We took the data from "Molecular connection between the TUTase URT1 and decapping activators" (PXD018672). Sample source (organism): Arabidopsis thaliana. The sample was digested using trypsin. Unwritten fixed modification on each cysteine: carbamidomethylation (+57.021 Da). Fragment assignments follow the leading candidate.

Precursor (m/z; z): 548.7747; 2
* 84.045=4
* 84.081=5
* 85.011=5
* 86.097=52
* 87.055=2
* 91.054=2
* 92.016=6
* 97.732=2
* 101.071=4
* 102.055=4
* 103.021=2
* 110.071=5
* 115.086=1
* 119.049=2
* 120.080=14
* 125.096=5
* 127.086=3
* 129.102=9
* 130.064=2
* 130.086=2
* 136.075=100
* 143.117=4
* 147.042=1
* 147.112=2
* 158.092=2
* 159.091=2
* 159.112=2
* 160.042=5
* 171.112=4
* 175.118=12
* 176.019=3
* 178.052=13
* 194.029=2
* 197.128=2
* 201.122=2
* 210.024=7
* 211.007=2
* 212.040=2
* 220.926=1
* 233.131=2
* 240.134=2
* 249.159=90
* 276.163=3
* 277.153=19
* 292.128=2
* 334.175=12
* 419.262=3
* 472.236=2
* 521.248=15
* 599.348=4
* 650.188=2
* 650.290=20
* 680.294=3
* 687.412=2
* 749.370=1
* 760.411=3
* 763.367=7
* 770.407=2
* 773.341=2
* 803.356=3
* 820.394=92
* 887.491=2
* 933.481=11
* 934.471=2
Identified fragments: immonium E-H2O at 84.045; immonium L/I at 86.097; immonium N at 87.055; immonium E at 102.055; immonium Y at 136.075; int(LG-CO) at 143.117; y1-NH3 at 158.092; int(LG) at 171.112; y1 at 175.118; a2 at 249.159; y2 at 276.163; b2 at 277.153; b3 at 334.175; y4 at 521.248; y5 at 650.290; y6 at 763.367; y7 at 820.394; y8 at 933.481
Leading candidate: YLGLENMTR
Probability: 99%
Modifications: none
Elemental formula: C47H77N13O15S
Theoretical neutral mass: 1095.5383 Da
Explained intensity: 75%
Bonds covered: 7 of 8
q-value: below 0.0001
Residues whose order the peaks leave open: N6-M7